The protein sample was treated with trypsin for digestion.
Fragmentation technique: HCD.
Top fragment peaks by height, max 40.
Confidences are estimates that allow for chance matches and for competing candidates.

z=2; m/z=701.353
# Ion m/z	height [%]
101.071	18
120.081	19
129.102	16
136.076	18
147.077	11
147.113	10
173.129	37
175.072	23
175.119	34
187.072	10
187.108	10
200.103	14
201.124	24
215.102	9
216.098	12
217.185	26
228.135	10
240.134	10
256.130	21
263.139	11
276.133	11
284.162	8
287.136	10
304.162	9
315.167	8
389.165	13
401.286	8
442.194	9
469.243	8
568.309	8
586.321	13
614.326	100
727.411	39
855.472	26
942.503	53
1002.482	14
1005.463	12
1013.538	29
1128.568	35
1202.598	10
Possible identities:
  SSVDASQLPNVER, 99%
Formula: C57H96N18O23
Backbone bonds with an ion: 9 of 12
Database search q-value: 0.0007
Observed mass: 1400.691 Da
Labelled peaks:
614.326  y5
942.503  y8
727.411  y6
1128.568  y10
175.119  y1
1013.538  y9
855.472  y7
175.072  b2
256.130  b3-H2O
101.071  imm. Q
389.165  b4
216.098  int(SQ)
147.077  a2
187.108  int(SV)
287.136  y2-NH3
187.072  int(DA)
442.194  b5-H2O
304.162  y2
215.102  int(VD)